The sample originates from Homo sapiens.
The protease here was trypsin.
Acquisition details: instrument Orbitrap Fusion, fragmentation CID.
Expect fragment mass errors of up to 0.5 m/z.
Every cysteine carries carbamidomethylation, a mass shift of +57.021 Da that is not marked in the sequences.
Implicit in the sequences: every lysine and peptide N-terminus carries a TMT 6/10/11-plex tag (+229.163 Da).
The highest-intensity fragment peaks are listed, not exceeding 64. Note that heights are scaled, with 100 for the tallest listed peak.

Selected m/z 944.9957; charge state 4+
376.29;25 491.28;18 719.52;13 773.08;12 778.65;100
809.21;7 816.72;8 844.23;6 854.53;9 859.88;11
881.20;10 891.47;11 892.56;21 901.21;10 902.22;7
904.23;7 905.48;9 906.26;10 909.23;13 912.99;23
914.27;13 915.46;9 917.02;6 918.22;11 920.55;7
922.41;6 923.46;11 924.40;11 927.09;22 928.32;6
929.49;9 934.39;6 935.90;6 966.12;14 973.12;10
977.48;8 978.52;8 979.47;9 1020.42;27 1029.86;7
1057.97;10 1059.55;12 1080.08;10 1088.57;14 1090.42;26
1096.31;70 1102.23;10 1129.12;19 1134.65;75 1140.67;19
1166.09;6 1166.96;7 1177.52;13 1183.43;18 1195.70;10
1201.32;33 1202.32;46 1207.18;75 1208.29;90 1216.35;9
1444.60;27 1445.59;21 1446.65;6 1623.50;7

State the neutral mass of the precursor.
With 1.00728 as the proton mass, (m/z − 1.00728) × 4 = 3775.954 Da.

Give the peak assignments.
376.29 y1 +K | 491.28 y2 +D | 719.52 y4 +LD | 924.40 y12 2+ | 778.65 y14 3+ +KE | 854.53 y16 3+ +LD | 935.90 y18 3+ +EN | 1059.55 y21 3+ +NEE | 1140.67 y23 3+ +NE | 844.23 b5 | 1444.60 b10 | 966.12 b12 2+ +KE | 1029.86 b13 2+ +Q | 1166.09 b16 2+ +TGN | 977.48 b19 3+ +LKQ | 1020.42 b20 3+ +E | 1057.97 b21 3+ +L | 1096.31 b22 3+ +D | 1134.65 b23 3+ +D | 892.56 y17 3+ or b11-H2O 2+ | 1445.59 b10 M+1

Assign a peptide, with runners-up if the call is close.
QNENEEENLDKEQTGNLKQELDDK
How sure: secure, 99%

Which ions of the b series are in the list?
b5, b10, b12, b13, b16, b19, b20, b21, b22 and b23.

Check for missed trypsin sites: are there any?
Yes; the enzyme missed 2, after K11 and K18.

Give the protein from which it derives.
ATP-dependent RNA helicase DDX24 (DDX24, Q9GZR7), residues 353 to 376.

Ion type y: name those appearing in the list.
y1, y2, y4, y12, y14, y16, y18, y21 and y23.